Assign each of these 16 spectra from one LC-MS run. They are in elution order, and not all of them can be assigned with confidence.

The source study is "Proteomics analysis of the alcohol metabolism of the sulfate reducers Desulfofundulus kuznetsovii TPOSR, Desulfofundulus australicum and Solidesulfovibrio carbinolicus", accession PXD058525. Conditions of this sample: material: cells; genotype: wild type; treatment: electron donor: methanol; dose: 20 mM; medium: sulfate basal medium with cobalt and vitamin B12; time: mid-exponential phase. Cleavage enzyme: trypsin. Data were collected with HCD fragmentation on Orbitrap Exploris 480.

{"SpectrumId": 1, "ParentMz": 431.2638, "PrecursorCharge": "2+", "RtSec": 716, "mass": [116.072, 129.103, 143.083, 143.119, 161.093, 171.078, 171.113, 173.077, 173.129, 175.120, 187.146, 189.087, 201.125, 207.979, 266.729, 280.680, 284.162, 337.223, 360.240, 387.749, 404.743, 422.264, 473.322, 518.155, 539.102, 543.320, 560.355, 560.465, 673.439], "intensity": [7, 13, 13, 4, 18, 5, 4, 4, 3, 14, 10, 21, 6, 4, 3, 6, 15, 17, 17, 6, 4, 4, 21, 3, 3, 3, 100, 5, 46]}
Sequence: STISLGKR
Confidence: near certain, 99%
Other contenders: nothing close
Error: +5.9 ppm
Precursor neutral mass: 860.513 Da
Labelled peaks:
ion	m/z
int LG-CO	143.119
a2	161.093
b2-H2O	171.078
int LG	171.113
int IS-CO	173.129
y1	175.120
b2	189.087
int IS	201.125
y5^2	280.680
b3-H2O	284.162
y6^2	337.223
y3	360.240
y7^2	387.749
y4	473.322
y5	560.355
y6	673.439

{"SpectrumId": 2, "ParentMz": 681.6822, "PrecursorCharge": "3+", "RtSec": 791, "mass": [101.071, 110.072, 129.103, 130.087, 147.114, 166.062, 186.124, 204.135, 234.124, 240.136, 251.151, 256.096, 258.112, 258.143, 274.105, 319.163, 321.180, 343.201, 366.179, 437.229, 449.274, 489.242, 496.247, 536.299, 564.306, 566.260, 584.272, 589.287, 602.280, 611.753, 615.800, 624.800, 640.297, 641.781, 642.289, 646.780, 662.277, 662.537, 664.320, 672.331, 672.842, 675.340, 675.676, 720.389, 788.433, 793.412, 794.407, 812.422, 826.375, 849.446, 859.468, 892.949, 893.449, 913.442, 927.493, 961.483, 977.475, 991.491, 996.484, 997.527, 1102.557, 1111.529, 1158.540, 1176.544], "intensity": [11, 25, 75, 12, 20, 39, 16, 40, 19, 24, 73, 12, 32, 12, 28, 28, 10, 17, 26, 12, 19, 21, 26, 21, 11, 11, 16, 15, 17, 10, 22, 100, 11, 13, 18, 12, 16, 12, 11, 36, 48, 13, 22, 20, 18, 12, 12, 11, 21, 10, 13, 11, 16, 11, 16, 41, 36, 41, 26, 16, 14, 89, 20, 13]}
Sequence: EKGTDAPIQNEADNGLKNK as its M+1 isotope
Confidence: very likely, 90%
Other contenders: nothing close
Precursor neutral mass: 2042.025 Da (M+1 peak)
Labelled peaks:
ion	m/z
Imm-Q	101.071
y1-H2O	129.103
y1-NH3	130.087
y1	147.114
b2-H2O	240.136
b2	258.143
b6-H2O	584.272
b6	602.280
precursor-H2O^3	675.340
precursor-NH3^3	675.676
y7	788.433
b8-H2O	794.407
b8	812.422
y8	859.468
y17^2	892.949
y17^2 iso1	893.449
y10	1102.557

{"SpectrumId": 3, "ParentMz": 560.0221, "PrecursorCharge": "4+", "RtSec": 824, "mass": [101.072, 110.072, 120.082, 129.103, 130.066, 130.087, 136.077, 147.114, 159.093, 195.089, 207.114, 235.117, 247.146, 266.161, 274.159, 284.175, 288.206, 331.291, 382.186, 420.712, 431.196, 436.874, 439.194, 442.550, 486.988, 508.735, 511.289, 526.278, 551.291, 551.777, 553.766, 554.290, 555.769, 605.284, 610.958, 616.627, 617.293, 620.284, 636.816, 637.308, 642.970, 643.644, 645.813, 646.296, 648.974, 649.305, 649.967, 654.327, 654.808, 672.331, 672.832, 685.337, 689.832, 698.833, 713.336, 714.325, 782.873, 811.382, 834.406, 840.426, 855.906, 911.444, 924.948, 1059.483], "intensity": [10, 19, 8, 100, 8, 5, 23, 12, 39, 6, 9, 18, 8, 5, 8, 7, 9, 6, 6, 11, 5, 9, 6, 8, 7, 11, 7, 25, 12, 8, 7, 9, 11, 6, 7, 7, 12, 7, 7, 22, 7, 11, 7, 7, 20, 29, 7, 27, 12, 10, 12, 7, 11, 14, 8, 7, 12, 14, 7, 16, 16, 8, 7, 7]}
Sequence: KYPHFHGHYGTAWQNQHK as its M+1 isotope
Confidence: near certain, 99%
Other contenders: nothing close
Precursor neutral mass: 2236.059 Da (M+1 peak)
Labelled peaks:
ion	m/z
Imm-Q	101.072
Imm-H	110.072
Imm-F	120.082
y1-H2O	129.103
y1-NH3	130.087
Imm-Y	136.077
y1	147.114
Imm-W	159.093
int HG	195.089
y2-H2O	266.161
b2-H2O	274.159
y2	284.175
y6^2	420.712
b11^3	442.550
b4	526.278
y15^3	616.627
y5-NH3	637.308
y16^3	648.974
y16^3 iso1	649.305
y5	654.327
b11-NH3^2	654.808
y11^2	685.337
b12-H2O^2	689.832
b12^2	698.833
b13-H2O^2	782.873
y6	840.426
b14^2	855.906
y7	911.444

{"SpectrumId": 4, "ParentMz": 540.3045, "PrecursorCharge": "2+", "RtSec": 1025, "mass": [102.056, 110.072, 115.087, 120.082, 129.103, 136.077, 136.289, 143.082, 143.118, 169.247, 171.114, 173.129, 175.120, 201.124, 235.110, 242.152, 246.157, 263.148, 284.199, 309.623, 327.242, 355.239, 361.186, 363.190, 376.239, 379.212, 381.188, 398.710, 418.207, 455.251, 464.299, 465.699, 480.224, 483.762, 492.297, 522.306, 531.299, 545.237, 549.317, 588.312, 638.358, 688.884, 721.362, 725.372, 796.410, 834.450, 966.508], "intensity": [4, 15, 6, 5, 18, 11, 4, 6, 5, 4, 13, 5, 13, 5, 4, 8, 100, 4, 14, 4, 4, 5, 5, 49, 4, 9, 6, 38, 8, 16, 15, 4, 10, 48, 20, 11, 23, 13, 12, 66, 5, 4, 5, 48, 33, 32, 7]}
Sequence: IGIAHGLGN[Deamidated]AR
Confidence: near certain, 99%
Other contenders: nothing close
Error: +5.6 ppm
Precursor neutral mass: 1078.594 Da
Labelled peaks:
ion	m/z
Imm-H	110.072
a2	143.118
b2	171.114
y1	175.120
int GIA	242.152
y2	246.157
b3	284.199
a4	327.242
b4	355.239
y3	361.186
y7^2	363.190
int GIAH	379.212
y8^2	398.710
y4	418.207
y9^2	455.251
a5	464.299
y10^2	483.762
b5	492.297
precursor-H2O^2	531.299
b6	549.317
y6	588.312
y7	725.372
y8	796.410
b9	834.450
y10	966.508

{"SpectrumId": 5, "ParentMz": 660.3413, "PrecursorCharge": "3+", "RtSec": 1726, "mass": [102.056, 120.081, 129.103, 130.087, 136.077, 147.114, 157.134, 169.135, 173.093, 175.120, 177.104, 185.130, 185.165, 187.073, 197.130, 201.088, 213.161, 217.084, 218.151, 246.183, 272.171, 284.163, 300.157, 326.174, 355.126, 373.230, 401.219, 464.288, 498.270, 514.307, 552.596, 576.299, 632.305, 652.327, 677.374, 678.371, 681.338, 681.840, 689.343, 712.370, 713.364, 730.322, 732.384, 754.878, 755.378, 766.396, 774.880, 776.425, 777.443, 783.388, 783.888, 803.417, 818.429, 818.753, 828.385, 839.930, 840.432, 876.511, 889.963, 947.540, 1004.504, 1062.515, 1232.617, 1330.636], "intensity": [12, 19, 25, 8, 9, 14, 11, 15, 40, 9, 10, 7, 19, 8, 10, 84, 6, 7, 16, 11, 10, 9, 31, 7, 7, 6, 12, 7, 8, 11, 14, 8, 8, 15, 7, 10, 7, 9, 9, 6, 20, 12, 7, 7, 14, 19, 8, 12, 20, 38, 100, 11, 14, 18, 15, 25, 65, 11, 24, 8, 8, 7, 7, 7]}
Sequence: AEVIGFEDYLKHQTEAK as its M+1 isotope
Confidence: near certain, 99%
Other contenders: nothing close
Precursor neutral mass: 1978.002 Da (M+1 peak)
Labelled peaks:
ion	m/z
Imm-E	102.056
Imm-F	120.081
y1-H2O	129.103
y1-NH3	130.087
Imm-Y	136.077
y1	147.114
a2	173.093
b2	201.088
y2	218.151
b3	300.157
y5	576.299
y11^2	681.338
y11^2 iso1	681.840
y6	713.364
y12^2	754.878
y12^2 iso1	755.378
y13-NH3^2	774.880
y13^2	783.388
y13^2 iso1	783.888
y14^2	839.930
y14^2 iso1	840.432

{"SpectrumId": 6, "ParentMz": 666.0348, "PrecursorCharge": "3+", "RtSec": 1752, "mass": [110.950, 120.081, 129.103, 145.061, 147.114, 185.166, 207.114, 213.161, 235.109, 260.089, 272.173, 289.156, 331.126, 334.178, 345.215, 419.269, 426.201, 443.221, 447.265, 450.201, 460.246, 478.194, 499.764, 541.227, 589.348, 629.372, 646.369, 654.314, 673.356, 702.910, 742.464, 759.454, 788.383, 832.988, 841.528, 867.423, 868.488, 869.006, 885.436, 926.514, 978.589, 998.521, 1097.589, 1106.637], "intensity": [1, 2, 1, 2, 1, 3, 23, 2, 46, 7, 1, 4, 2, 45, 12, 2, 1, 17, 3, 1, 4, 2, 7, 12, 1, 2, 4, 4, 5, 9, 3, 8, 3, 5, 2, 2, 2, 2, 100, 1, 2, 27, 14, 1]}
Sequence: SGDAFLLNAQHVLQTKPR as its M+1 isotope
Confidence: very likely, 90%
Other contenders: nothing close
Precursor neutral mass: 1995.083 Da (M+1 peak)
Labelled peaks:
ion	m/z
Imm-F	120.081
b2	145.061
b3	260.089
y2	272.173
b4	331.126
a5	450.201
b5	478.194
y10^2	589.348
y5	629.372
y11^2	646.369
y12^2	702.910
y6	742.464
y13^2	759.454
y14^2	832.988
y7	841.528
y8	978.589

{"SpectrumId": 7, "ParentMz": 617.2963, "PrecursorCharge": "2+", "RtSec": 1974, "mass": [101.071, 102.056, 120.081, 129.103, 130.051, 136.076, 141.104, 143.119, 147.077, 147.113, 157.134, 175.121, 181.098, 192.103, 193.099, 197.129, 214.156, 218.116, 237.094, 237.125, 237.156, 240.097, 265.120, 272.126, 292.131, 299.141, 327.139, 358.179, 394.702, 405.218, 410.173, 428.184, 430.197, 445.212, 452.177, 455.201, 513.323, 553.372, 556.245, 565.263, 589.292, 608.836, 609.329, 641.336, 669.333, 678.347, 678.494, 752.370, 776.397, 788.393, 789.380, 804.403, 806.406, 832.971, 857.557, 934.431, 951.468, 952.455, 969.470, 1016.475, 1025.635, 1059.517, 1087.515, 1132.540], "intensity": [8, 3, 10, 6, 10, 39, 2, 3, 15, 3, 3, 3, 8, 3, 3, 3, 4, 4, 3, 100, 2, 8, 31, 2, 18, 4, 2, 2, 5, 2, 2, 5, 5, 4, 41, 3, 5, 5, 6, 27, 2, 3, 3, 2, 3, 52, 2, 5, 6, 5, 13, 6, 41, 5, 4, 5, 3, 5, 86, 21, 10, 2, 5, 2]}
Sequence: TYYQIIPDAQ + a sodium ion in place of a proton (+21.982 Da) (site open)
Confidence: very likely, 90%
Other contenders: nothing close
Precursor neutral mass: 1232.578 Da
Labelled peaks:
ion	m/z
Imm-Q	101.071
y1-NH3	130.051
Imm-Y	136.076
y1	147.077
y2	218.116
a2	237.125
b2	265.120
int YQ	292.131
int YY-CO	299.141
int YY	327.139
int YQI	405.218
b3-H2O	410.173
b3	428.184
y4	452.177
b4	556.245
y5	565.263
a5	641.336
b5	669.333
y6	678.347
y7-H2O	788.393
y7-NH3	789.380
y7	806.406
y8-H2O	951.468
y8	969.470
b8	1016.475
a9	1059.517
b9	1087.515
y9	1132.540

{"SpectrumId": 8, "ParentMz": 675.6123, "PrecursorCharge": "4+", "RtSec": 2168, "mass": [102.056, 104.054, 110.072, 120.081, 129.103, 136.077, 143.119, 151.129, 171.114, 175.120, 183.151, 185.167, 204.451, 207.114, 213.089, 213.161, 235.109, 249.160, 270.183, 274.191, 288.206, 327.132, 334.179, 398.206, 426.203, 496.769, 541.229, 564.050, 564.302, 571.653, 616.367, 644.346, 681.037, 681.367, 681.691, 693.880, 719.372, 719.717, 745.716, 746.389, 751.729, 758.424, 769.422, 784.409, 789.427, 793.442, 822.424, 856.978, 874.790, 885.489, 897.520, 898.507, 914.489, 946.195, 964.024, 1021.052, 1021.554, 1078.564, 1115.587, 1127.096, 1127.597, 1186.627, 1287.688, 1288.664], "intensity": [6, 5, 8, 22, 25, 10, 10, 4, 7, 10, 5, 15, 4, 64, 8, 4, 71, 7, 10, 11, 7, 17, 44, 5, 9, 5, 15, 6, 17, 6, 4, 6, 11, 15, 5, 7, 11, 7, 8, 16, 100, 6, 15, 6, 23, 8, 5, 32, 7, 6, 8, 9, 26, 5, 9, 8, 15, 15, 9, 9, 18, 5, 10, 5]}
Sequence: SFVLPDNVDPTKVTASMKD[Dehydrated]GVLEVR
Confidence: toss-up, 60%
Other contenders: SFVLPDNVDPTKVTASMKDGVLE[Dehydrated]VR, long shot, 20%
Precursor neutral mass: 2698.420 Da
Labelled peaks for the leading candidate:
ion	m/z
Imm-E	102.056
Imm-M	104.054
Imm-F	120.081
y1	175.120
int VL-CO	185.167
a2	207.114
int PD	213.089
int VL	213.161
b2	235.109
int GVL	270.183
y2	274.191
int PDN	327.132
b3	334.179
int PDNV	426.203
int PDNVD	541.229
y16^3	571.653
y12^2	644.346
y19^3	681.037
y19^3 iso1	681.367
y13^2	693.880
y20^3	719.372
y21^3	751.729
y7	769.422
b15-NH3^2	784.409
y22^3	789.427
y16^2	856.978
y8	897.520
y17^2	914.489
y18^2	964.024
y19^2	1021.052
y19^2 iso1	1021.554
y20^2	1078.564
y10	1115.587
y21^2	1127.096
y21^2 iso1	1127.597
y11	1186.627
y12	1287.688

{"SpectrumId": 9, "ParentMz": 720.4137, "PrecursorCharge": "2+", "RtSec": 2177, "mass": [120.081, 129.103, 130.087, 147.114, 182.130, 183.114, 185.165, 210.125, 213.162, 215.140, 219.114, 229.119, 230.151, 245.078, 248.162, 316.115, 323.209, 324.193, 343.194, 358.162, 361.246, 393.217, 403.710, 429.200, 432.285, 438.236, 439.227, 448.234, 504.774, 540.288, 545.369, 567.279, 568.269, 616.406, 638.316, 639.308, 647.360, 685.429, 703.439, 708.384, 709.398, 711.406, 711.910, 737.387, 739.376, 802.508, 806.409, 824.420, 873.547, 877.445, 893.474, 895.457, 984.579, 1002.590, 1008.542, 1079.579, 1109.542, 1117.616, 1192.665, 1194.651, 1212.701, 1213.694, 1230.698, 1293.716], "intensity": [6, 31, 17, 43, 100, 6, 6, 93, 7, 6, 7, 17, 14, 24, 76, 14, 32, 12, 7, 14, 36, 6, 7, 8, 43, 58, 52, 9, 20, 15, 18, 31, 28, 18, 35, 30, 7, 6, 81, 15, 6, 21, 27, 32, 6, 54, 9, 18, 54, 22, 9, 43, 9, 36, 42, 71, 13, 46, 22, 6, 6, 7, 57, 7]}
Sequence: no confident match
Precursor neutral mass: 1438.813 Da

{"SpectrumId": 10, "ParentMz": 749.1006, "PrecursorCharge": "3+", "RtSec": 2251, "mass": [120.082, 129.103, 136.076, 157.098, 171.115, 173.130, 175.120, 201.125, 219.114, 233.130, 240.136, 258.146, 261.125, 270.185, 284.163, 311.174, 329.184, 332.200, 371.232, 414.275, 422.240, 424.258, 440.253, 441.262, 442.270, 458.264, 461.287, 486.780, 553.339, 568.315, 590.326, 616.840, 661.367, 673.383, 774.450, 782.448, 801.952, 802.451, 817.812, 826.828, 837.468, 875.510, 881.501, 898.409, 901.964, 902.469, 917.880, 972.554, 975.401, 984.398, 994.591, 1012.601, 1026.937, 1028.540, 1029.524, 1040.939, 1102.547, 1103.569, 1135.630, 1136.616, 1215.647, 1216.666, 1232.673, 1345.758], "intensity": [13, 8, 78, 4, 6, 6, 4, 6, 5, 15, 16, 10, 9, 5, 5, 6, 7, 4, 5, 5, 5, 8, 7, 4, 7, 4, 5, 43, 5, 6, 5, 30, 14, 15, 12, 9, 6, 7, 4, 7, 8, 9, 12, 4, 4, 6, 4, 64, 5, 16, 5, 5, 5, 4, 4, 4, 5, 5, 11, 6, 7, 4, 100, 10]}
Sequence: VGLSTLAGTVLPYPTLAETGKR as its M+1 isotope
Confidence: near certain, 99%
Other contenders: nothing close
Precursor neutral mass: 2244.280 Da (M+1 peak)
Labelled peaks:
ion	m/z
a2	129.103
Imm-Y	136.076
b2	157.098
int GL	171.115
int LS-CO	173.130
y1	175.120
int LS	201.125
int PY-CO	233.130
int GLS-H2O	240.136
int GLS	258.146
int PY	261.125
b3	270.185
int AGTV	329.184
int GTVL	371.232
b5-H2O	440.253
b5	458.264
y4	461.287
y9^2	486.780
b6-H2O	553.339
y10^2	568.315
y5	590.326
y11^2	616.840
y6	661.367
y12^2	673.383
y7	774.450
b9-H2O	782.448
y15^2	801.952
y15^2 iso1	802.451
y16^2	837.468
y9	972.554
b11-H2O	994.591
y11-NH3	1215.647
y11	1232.673
y12	1345.758

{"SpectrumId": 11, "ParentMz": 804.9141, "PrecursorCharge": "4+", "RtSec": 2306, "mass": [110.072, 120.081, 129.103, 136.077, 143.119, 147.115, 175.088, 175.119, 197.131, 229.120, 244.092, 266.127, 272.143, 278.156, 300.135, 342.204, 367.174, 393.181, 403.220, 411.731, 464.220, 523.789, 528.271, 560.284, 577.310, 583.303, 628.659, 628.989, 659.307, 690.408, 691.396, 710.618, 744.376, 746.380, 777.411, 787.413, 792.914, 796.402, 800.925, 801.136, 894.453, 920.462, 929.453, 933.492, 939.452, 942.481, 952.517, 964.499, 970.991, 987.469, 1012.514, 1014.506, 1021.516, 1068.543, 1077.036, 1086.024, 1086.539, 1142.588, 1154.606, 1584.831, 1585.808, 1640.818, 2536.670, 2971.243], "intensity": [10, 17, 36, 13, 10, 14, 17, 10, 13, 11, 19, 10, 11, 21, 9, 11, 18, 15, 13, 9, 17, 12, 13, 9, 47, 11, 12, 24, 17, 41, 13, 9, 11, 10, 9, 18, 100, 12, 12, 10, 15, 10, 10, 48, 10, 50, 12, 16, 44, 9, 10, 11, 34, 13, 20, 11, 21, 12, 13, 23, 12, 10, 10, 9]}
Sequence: HQTPLLDQLETGPW[Oxidation]PSFVSDIKQEAAHR
Confidence: likely, 65%
Other contenders: HQTPLLDQLETGP[Oxidation]WPSFVSDIKQEAAHR, long shot, 10%
Precursor neutral mass: 3215.627 Da
Labelled peaks for the leading candidate:
ion	m/z
Imm-H	110.072
Imm-F	120.081
b3-H2O^2	175.088
y1	175.119
int LD	229.120
int DQ	244.092
b2	266.127
int PW[Oxidation]-CO	272.143
int PW[Oxidation]	300.135
int LLD	342.204
b3	367.174
b7^2	403.220
b4	464.220
b9^2	523.789
b5-NH3	560.284
b5	577.310
y5	583.303
y16^3	628.659
y16^3 iso1	628.989
b6	690.408
y13^2	744.376
b7-H2O	787.413
y14^2	792.914
b8	933.492
y16^2	942.481
y8	952.517
y17^2	970.991
y18-H2O^2	1012.514
y18^2	1021.516
y19-H2O^2	1077.036
y19^2	1086.024
y20^2	1142.588
y10	1154.606
y14	1584.831

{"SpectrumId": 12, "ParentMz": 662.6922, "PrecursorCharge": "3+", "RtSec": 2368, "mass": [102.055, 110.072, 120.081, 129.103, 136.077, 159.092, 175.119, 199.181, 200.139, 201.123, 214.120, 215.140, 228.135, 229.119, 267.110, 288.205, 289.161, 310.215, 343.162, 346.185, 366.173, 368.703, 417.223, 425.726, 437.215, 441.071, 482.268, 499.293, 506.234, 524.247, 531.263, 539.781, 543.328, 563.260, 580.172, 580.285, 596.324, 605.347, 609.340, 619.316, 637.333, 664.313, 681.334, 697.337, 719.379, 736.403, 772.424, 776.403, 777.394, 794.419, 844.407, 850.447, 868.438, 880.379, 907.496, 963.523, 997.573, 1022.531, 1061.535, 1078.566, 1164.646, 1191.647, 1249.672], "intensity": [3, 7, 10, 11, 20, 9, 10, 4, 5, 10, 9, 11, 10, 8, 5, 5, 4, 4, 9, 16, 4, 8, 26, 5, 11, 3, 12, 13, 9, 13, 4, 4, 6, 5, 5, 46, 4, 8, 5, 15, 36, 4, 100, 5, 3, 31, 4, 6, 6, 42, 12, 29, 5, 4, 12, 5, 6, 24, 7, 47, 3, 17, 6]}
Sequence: HEGISIVNLDLLTYAGNR as its M+1 isotope
Confidence: near certain, 99%
Other contenders: nothing close
Precursor neutral mass: 1985.055 Da (M+1 peak)
Labelled peaks:
ion	m/z
Imm-E	102.055
Imm-H	110.072
Imm-Y	136.077
y1	175.119
int NL-CO	200.139
int IS	201.123
int VN	214.120
int LT	215.140
int NL	228.135
int LD	229.119
b2	267.110
y2	289.161
int NLD	343.162
y3	346.185
b7^2	368.703
y4	417.223
b8^2	425.726
b4	437.215
b9^2	482.268
b5-H2O	506.234
b5	524.247
b10-NH3^2	531.263
b10^2	539.781
y5-NH3	563.260
y5	580.285
b11^2	596.324
a6	609.340
b6-H2O	619.316
b6	637.333
y6-NH3	664.313
y6	681.334
b7	736.403
y7-H2O	776.403
y7-NH3	777.394
y7	794.419
b8	850.447
y8	907.496
b9	963.523
y9	1022.531
b10-NH3	1061.535
b10	1078.566
b11	1191.647
y11	1249.672

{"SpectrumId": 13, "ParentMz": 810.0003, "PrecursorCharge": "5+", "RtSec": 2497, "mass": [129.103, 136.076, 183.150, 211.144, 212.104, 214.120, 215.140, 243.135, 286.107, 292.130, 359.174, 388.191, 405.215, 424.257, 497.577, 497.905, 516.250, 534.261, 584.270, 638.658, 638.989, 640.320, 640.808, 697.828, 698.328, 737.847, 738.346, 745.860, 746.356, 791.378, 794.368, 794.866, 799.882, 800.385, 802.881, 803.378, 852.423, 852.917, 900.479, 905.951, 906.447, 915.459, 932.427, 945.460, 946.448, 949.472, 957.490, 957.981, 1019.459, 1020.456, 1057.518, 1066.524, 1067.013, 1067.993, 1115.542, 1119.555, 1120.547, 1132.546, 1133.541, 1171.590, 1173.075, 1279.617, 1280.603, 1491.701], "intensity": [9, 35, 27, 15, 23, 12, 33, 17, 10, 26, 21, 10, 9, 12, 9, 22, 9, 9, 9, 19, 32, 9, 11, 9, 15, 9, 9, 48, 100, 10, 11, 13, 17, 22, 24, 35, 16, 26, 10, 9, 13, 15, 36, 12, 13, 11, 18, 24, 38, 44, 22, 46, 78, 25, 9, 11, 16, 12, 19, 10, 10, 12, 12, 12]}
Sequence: EIYQPWHTFKDNVGISTDPIVNPN[Deamidated]FISPHNFMMR
Confidence: likely, 80%
Other contenders: nothing close
Precursor neutral mass: 4044.965 Da
Labelled peaks:
ion	m/z
Imm-Y	136.076
int PI-CO	183.150
int PI	211.144
int NP	212.104
int NV	214.120
a2	215.140
b2	243.135
int YQ	292.130
b3-H2O	388.191
int IYQ	405.215
int PIVN	424.257
y12^3	497.905
b4-H2O	516.250
b4	534.261
y4	584.270
y16^3	638.989
y10^2	640.320
y11^2	697.828
y5	698.328
y12-NH3^2	737.847
y12-NH3^2 iso1	738.346
y12^2	746.356
y13-H2O^2	794.368
y13-NH3^2	794.866
y13^2	803.378
b22^3	852.423
y14^2	852.917
b15-H2O^2	905.951
b15-NH3^2	906.447
y7	932.427
b16-H2O^2	949.472
y16^2	957.981
y8	1019.459
y8 iso1	1020.456
b18-H2O^2	1057.518
b18^2	1066.524
y9-NH3	1115.542
y9	1132.546
b20^2	1171.590
y10	1279.617
y12	1491.701

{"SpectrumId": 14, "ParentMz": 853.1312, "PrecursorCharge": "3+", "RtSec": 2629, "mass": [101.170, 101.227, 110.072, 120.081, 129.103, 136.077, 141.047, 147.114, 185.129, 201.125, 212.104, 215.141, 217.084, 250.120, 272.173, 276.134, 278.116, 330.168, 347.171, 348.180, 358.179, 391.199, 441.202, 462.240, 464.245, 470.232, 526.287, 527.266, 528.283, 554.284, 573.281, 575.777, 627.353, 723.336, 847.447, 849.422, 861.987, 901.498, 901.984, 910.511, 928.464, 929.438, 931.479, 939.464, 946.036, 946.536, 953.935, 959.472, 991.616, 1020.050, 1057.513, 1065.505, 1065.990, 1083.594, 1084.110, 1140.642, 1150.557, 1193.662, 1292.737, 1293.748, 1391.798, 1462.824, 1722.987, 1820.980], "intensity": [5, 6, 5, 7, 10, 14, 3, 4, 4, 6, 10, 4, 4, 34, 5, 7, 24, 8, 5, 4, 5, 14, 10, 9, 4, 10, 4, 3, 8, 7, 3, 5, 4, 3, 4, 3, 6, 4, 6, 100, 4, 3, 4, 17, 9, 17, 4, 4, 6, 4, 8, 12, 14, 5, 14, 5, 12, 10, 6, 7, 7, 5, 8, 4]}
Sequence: NYIGAFAPPYAVVSDHALLATLPR as its M+1 isotope
Confidence: near certain, 99%
Other contenders: nothing close
Precursor neutral mass: 2556.372 Da (M+1 peak)
Labelled peaks:
ion	m/z
Imm-H	110.072
Imm-F	120.081
Imm-Y	136.077
int AL	185.129
int TL	215.141
a2	250.120
y2	272.173
int GAF	276.134
b2	278.116
int GAFA	347.171
int PPY	358.179
b3	391.199
int PPYAV	528.283
int PPYAVV	627.353
y16^2	861.987
y17-H2O^2	901.498
y17-NH3^2	901.984
y17^2	910.511
b9	931.479
y18^2	946.036
y18^2 iso1	946.536
y9	991.616
y21^2	1083.594
y11	1193.662
y12	1292.737
y12 iso1	1293.748
y13	1391.798
y14	1462.824
y16	1722.987

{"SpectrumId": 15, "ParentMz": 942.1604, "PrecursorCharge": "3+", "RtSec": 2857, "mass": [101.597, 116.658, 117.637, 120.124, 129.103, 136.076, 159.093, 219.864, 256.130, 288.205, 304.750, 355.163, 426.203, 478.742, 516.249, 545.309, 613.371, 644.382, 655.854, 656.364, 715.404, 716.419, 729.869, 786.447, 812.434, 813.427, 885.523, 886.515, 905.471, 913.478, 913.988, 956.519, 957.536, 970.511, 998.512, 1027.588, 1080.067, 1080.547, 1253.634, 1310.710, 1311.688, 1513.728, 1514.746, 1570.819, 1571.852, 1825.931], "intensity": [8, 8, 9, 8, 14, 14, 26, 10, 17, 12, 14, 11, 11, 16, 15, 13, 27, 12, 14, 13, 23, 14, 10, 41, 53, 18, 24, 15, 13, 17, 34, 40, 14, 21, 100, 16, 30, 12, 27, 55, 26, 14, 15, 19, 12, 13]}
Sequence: REGDGLALWPGTPYPDAAAVAAVAEAVR as its M+1 isotope
Confidence: very likely, 90%
Other contenders: nothing close
Precursor neutral mass: 2823.459 Da (M+1 peak)
Labelled peaks:
ion	m/z
Imm-Y	136.076
Imm-W	159.093
int PGT	256.130
int PDAA	355.163
int PGTPY	516.249
y5	545.309
y6	644.382
y14^2	655.854
y7	715.404
y8	786.447
b8	812.434
y9	885.523
y19^2	913.478
a9	970.511
b9	998.512
y11	1027.588
b12	1253.634
y14	1310.710
b14	1513.728
y16	1570.819
y19	1825.931

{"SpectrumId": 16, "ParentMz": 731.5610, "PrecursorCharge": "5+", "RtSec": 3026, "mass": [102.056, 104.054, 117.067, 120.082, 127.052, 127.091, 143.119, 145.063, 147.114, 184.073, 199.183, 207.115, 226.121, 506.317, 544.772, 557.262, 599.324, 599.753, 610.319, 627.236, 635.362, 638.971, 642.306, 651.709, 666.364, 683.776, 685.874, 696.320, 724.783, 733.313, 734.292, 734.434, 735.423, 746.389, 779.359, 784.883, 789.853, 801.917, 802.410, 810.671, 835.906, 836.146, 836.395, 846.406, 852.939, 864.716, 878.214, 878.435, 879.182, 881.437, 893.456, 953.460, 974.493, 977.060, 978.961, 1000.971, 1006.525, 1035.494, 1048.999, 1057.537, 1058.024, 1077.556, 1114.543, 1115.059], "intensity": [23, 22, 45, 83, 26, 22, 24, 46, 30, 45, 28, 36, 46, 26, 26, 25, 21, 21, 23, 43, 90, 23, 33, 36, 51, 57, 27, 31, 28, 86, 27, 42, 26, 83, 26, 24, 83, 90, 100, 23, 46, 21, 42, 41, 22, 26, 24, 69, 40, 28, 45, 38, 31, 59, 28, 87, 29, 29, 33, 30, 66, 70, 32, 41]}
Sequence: GSGLTNMHGSTGDIVLLGTTTPQLEEIFFDVTHK + a calcium ion in place of two protons (+37.947 Da) (site open)
Confidence: toss-up, 40%
Other contenders: nothing close
Precursor neutral mass: 3652.769 Da
Labelled peaks:
ion	m/z
Imm-E	102.056
Imm-M	104.054
a2	117.067
Imm-F	120.082
b2-H2O	127.052
b2	145.063
y1	147.114
b3-H2O	184.073
y5	599.324
b13^2	627.236
b14^2	683.776
b15^2	733.313
y6	746.389
b16^2	789.853
y13^2	801.917
b17^2	846.406
y7	893.456